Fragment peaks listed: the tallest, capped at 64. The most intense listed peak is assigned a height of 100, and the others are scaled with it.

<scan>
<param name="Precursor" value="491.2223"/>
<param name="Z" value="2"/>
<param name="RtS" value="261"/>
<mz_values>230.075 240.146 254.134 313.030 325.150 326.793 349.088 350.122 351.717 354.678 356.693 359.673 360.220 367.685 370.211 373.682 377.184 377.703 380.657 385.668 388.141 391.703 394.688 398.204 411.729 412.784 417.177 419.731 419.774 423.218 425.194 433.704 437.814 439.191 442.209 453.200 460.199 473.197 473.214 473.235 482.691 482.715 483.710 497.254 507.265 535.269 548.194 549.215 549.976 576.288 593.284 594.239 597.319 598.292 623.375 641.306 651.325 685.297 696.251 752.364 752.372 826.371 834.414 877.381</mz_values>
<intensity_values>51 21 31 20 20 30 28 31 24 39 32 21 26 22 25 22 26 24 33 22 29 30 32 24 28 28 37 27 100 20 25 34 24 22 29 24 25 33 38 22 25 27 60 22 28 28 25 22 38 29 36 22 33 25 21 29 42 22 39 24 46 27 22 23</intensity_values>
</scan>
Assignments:
y3 370.211
y4 507.265
y4^2 254.134
y6 651.325
y7 752.372
y8^2 433.704
b2 230.075
b4 388.141
b8 826.371
y5-H2O 576.288
y7-H2O^2 367.685
y8-NH3^2 425.194
b7-NH3 696.251
prec-NH3^2 482.715
Putative peptide: DNTGSHTLH [0.99]
Formula: C39H60N14O16
Error: -1.1 ppm
Matched intensity: 24%
Bonds covered: 7 of 8
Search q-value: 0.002
Protein match: RELT-like protein 1 (Rell1, Q8K2J7)
Observed mass: 980.430 Da

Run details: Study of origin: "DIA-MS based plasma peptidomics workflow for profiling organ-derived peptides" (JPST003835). Taxonomy: Mus musculus. The sample: material: pancreas; extract: endogenous peptide extract. Keep in mind that nobody digested this sample with a protease before measuring it. The mass spectrometer used for acquisition was timsTOF HT.